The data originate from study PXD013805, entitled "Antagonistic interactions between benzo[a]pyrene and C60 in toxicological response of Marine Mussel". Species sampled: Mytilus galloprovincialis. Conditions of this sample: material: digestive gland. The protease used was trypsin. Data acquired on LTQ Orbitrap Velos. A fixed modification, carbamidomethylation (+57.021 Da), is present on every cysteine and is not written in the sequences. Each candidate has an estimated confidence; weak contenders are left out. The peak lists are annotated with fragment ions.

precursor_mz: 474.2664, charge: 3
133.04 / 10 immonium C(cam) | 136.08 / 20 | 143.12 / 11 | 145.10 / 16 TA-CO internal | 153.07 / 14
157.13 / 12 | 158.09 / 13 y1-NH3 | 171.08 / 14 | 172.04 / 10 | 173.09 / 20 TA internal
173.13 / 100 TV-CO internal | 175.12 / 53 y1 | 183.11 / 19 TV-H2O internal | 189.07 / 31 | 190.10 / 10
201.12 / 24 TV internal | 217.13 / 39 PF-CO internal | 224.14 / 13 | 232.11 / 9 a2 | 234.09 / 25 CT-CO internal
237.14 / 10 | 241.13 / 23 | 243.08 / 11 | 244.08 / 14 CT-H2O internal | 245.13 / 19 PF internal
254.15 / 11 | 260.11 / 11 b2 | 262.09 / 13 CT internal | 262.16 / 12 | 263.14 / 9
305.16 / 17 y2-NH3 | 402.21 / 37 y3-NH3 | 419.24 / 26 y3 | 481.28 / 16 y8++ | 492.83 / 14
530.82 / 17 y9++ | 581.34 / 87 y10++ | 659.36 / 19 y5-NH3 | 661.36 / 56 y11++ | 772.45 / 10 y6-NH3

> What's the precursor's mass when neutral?
Using (m/z − 1.00728) × 3, the mass is 1419.777 Da.

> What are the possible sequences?
* VCTVTALTRPFR: almost certain

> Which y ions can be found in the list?
y1, y3, y8, y9, y10 and y11.

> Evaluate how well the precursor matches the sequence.
Since the calculated m/z is 474.2625, the error works out to +8.2 ppm.

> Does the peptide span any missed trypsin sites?
Missed sites: 0.

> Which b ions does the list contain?
b2.